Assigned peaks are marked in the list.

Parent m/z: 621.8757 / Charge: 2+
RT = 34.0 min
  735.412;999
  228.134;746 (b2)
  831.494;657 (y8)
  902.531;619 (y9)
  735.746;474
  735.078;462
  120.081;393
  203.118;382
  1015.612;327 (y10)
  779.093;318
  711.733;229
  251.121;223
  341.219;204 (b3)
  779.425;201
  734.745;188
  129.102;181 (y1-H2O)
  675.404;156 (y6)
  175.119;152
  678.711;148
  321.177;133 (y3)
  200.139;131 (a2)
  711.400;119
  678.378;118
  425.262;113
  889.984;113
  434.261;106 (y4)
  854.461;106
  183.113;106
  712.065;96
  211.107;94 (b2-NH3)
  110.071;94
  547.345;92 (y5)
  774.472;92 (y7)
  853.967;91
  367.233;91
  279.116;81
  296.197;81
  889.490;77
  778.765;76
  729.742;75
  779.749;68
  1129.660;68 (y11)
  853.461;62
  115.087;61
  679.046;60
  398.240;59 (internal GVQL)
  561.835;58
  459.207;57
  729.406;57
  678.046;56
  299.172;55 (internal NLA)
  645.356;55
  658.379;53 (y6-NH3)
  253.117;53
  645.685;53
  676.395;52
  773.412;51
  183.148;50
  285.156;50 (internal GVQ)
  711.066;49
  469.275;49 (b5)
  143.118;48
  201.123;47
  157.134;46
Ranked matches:
* LNLAGVQLLSSK | firm, 99%
Formula: C55H99N15O17; Calculated monoisotopic mass: 1241.7343 Da; Mass error: +2.0 ppm; Matched intensity: 37%; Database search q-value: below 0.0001; From protein: Enterotoxin (Amuc_0216, B2UMB0); Position in protein: 284-295; Species: Akkermansia muciniphila; Stretches of unproven order: S10-K12

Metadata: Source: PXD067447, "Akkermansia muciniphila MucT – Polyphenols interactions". The specimen is from Akkermansia muciniphila ATCC BAA-835. Recorded for this sample: strain: MucT (ATCC BAA-835); material: cells; medium: basal medium; treatment: vehicle control; time: 12 h. The proteins underwent trypsin digestion. Data were collected with HCD fragmentation on Orbitrap Exploris 480.